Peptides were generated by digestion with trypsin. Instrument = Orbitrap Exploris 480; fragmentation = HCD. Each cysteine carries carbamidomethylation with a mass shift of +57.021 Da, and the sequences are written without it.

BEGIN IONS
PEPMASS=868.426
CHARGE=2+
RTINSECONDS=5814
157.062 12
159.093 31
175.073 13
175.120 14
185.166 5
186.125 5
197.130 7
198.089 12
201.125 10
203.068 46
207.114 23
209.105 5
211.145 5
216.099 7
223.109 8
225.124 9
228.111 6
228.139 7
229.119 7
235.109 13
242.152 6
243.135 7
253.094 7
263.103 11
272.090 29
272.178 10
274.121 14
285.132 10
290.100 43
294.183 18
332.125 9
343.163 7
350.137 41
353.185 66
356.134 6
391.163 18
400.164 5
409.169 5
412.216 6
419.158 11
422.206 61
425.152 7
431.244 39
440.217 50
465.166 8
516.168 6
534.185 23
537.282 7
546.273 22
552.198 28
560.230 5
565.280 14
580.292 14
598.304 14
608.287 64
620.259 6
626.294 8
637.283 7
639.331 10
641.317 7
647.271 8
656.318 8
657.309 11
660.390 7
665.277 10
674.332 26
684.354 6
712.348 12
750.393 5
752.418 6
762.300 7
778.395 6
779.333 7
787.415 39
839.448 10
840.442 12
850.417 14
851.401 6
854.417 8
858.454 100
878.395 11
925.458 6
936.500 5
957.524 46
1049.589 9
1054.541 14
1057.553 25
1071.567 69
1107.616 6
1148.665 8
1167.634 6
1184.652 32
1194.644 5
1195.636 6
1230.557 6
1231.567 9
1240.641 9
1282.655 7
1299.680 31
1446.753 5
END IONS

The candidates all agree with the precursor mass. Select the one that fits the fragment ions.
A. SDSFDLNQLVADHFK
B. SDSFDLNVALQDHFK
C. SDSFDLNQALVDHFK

Option B, SDSFDLNVALQDHFK.

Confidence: near certain
Matched peaks: {"y7": 858.454, "y9": 1071.567, "b2": 203.068, "y8": 957.524, "b3": 290.100, "DSF internal": 350.137, "y6": 787.415, "y3": 431.244, "y10": 1184.652, "y11": 1299.680, "b3-H2O": 272.090, "b5": 552.198, "y5": 674.332, "SF-CO internal": 207.114, "b5-H2O": 534.185, "y4": 546.273, "y2": 294.183, "y9-NH3": 1054.541, "a2": 175.073, "SF internal": 235.109, "y7-H2O": 840.442, "y5-NH3": 657.309, "b8": 878.395, "b4-H2O": 419.158, "FD internal": 263.103, "b6": 665.277, "DL-CO internal": 201.125, "DSF-H2O internal": 332.125, "y5-H2O": 656.318, "b6-H2O": 647.271, "DSFD internal": 465.166, "DLN internal": 343.163, "DL internal": 229.119, "y11-NH3": 1282.655, "DH internal": 253.094, "b7-NH3": 762.300, "b7": 779.333, "a6": 637.283, "y10-NH3": 1167.634, "LQ internal": 242.152, "DHF internal": 400.164, "y12": 1446.753}